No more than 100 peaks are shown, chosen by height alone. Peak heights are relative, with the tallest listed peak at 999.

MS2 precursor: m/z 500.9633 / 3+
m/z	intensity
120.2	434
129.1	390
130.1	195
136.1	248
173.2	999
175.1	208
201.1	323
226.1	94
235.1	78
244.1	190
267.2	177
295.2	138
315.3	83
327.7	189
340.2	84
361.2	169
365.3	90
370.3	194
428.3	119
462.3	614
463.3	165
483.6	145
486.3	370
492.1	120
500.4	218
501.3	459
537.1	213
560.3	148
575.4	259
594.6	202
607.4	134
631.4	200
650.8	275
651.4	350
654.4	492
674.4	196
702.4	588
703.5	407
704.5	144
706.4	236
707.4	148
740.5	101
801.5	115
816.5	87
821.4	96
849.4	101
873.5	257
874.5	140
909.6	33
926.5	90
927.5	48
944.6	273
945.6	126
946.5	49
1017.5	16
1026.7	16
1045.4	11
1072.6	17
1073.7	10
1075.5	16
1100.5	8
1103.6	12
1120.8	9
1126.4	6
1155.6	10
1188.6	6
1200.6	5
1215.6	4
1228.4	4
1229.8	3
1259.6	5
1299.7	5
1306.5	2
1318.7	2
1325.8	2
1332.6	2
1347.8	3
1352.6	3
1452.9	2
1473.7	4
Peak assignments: 175.1 is y1 | 361.2 is y3 | 462.3 is y4 | 575.4 is y5 | 816.5 is y8 | 873.5 is y9 | 944.6 is y10 | 537.1 is y11^2 | 594.6 is y12^2 | 650.8 is y13^2 | 201.1 is b2 | 926.5 is b10 | 909.6 is b10-NH3 | 173.2 is a2 | 428.3 is b9^2 or y9-H2O^2 | 463.3 is y4 iso1 | 874.5 is y9 iso1 | 945.6 is y10 iso1
Putative IDs:
1. SLLDKAGLGAITSVR, probability 99%
Formula: C65H117N19O21
Precursor mass error: +0.6 ppm
Intensity explained: 37%
Bond coverage: 10 of 14
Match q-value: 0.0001
Protein: Lysine-specific demethylase 3A (Kdm3a, Q6PCM1)
Position in protein: 118-132
Neutral mass: 1499.868 Da
Residues whose order the peaks leave open: S1-L2, L8-A10, S13-V14

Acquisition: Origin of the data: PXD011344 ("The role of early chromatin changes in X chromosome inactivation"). The material is from Mus musculus. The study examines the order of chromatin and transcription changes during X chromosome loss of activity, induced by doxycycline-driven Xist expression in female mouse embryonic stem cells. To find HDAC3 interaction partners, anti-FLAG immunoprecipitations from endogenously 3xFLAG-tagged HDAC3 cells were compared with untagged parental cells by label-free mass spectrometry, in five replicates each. Experimental condition: strain: TX1072 female embryonic stem cell line or derived clone; material: embryonic stem cell nuclear extract; extract: anti-FLAG immunoprecipitation, on-bead digest. For digestion, trypsin was used. How were the spectra acquired? On Orbitrap Fusion, using HCD. MS2 resolution: low (0.5 m/z tolerance).